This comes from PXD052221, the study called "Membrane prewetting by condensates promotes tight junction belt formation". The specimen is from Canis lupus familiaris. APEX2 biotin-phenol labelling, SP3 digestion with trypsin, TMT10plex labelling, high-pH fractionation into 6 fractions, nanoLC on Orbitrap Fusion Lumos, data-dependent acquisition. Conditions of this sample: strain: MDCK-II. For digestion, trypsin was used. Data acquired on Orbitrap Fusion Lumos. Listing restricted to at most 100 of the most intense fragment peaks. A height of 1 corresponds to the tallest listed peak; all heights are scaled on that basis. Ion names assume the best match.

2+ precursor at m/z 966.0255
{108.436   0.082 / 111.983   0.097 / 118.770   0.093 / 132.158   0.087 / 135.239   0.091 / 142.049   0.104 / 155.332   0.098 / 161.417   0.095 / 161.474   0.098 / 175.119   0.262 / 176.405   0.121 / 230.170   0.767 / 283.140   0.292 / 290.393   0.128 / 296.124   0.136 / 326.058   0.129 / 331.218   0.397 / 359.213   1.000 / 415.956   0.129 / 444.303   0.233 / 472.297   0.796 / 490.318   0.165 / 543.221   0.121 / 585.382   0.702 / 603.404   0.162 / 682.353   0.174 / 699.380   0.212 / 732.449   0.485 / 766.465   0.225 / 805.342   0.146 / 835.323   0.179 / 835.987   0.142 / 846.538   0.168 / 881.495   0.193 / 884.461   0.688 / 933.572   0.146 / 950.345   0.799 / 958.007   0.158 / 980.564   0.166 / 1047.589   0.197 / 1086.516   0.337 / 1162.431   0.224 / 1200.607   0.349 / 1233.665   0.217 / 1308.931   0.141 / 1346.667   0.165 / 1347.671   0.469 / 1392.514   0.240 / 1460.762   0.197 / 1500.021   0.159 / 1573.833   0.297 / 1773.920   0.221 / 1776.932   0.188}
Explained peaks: 175.119 = y1, 699.380 = y6, 884.461 = y8, 1086.516 = y10, 1346.667 = y12, 359.213 = b1, 472.297 = b2, 585.382 = b3, 732.449 = b4, 1047.589 = b7, 682.353 = y6-NH3, 331.218 = a1, 444.303 = a2, 283.140 = int. ANP, 230.170 = tag ion
Plausible peptides:
#1 [TMT6plex]-ELLFLSDANPGQLER, probability 0.99
PTMs: a TMT 6/10/11-plex tag on the N-terminus
Elemental formula: C83[13C]4H140N21[15N]O27
Theoretical neutral mass: 1930.0363 Da
Precursor mass error: +0.1 ppm
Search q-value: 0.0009
Source protein: Small ribosomal subunit protein mS29 (DAP3, A0A8C0PQM2)
Protein positions: 375-389
Protein's organism: Canis lupus
Measured neutral mass: 1930.036 Da
Residues whose order the peaks leave open: S6-D7, A8-N9, P10-E14